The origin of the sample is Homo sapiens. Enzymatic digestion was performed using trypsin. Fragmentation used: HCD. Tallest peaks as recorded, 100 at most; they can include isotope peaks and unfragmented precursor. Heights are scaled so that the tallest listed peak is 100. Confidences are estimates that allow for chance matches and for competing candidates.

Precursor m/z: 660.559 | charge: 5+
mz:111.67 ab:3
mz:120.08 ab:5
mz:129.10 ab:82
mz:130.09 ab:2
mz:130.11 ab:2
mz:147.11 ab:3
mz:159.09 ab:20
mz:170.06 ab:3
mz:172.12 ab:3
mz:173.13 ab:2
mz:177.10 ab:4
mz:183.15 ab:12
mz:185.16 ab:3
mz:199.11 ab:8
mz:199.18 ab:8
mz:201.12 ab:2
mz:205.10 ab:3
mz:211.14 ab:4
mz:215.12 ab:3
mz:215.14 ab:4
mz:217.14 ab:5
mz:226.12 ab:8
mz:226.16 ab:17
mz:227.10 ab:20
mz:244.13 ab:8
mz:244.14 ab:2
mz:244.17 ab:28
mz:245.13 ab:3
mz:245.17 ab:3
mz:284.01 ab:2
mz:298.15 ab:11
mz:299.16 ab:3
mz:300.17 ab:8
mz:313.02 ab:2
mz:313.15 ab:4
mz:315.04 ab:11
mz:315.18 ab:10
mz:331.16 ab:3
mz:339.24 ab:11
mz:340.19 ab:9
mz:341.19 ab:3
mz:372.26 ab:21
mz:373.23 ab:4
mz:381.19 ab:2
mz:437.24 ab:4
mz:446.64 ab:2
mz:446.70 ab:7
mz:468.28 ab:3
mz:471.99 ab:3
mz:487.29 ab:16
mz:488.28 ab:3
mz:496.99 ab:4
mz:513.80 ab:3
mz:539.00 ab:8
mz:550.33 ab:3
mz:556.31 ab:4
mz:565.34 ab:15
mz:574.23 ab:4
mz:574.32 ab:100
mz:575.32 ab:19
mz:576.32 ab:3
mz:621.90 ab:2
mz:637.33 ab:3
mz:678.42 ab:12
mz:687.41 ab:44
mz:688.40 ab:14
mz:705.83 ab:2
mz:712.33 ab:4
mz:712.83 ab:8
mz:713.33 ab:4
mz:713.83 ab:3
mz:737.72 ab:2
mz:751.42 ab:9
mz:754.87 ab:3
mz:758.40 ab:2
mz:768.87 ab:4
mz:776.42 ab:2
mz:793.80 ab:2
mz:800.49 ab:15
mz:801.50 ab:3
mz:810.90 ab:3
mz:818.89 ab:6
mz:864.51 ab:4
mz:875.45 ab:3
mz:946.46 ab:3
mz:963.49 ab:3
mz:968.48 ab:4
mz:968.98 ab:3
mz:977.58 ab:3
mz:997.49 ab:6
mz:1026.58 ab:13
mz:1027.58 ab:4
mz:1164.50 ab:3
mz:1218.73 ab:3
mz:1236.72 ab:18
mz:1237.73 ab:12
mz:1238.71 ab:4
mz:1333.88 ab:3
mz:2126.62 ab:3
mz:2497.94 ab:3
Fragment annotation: 147.11 is y(1) +K; 244.17 is y(2) +P; 372.26 is y(3) +K; 487.29 is y(4) +D; 574.32 is y(5) +S; 687.41 is y(6) +L; 800.49 is y(7) +L; 1026.58 is y(9) +PE; 513.80 is y(9)++; 1236.72 is y(11) +PL; 373.23 is b(3) +KMI; 963.49 is b(8); 712.33 is b(12)++; 768.87 is b(13)++ +L; 758.40 is b(19)+++; 129.10 is y(1)-H2O; 130.09 is y(1)-NH3; 226.16 is y(2)-H2O; 556.31 is y(5)-H2O; 946.46 is b(8)-NH3; 173.13 is LS-CO internal; 183.15 is PL-CO internal; 199.11 is PE-CO internal; 201.12 is LS internal; 211.14 is PL internal; 217.14 is MI-CO internal; 227.10 is PE internal; 244.13 is DK internal; 244.14 is SR internal; 245.13 is MI internal; 300.17 is LW internal; 313.15 is SDK-H2O internal; 315.18 is WK internal; 331.16 is SDK internal; 339.24 is KPL internal; 340.19 is LPE internal; 437.24 is PLPE internal; 550.33 is PLPEL internal; 159.09 is imm W; 130.11 is y(1)-H2O iso1; 245.17 is y(2) iso1; 341.19 is LPE internal iso1; 575.32 is y(5) iso1; 576.32 is y(5) iso2; 688.40 is y(6) iso1; 801.50 is y(7) iso1; 1027.58 is y(9) iso1; 1237.73 is y(11) iso1
Best hit: KMIESMSRPSM[Oxidation]ELVLWKPLPELLSDKPK (uncertain); alternatively KMIESM[Oxidation]SRPSMELVLWKPLPELLSDKPK (outside chance)
Protein match: Coiled-coil domain-containing protein 117 (CCDC117, Q8IWD4)
Location: 196-223